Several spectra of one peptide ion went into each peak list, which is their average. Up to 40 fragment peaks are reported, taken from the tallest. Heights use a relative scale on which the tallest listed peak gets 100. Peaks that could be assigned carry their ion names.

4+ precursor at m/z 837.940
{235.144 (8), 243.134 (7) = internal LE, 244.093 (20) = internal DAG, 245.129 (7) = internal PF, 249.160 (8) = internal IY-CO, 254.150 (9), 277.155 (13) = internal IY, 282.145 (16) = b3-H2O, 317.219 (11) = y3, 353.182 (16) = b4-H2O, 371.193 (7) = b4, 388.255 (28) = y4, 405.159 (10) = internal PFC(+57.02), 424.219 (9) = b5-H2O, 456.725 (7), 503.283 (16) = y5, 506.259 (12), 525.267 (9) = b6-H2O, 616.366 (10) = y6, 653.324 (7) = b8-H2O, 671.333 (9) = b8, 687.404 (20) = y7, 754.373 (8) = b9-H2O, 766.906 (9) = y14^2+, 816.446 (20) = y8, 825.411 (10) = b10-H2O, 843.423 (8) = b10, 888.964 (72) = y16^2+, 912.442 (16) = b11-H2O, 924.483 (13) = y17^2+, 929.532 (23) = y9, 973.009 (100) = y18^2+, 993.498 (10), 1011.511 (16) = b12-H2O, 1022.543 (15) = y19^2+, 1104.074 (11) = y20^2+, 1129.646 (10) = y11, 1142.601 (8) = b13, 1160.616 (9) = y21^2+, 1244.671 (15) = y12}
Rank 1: EAVAATGATASVIYVPAPFC(+57.02)KDSILEAIDAGIK [confident]
PTMs: carbamidomethylation on C20 | Molecular formula: C150H242N36O48S | Theoretical neutral mass: 3347.7323 Da | Share of listed intensity explained: 93% | Bond coverage: 19 of 32 | Protein: Succinate--CoA ligase [ADP-forming] subunit alpha (sucD, P0AGE9) | Taxon: Escherichia coli | Stretches of unproven order: E1-A4, A5-A8, T9-A10, S11-V12, P18-F19, C20-K21, S23-I24, G31-K33

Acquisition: Sample from Escherichia coli. The technique used to fragment the peptides was HCD.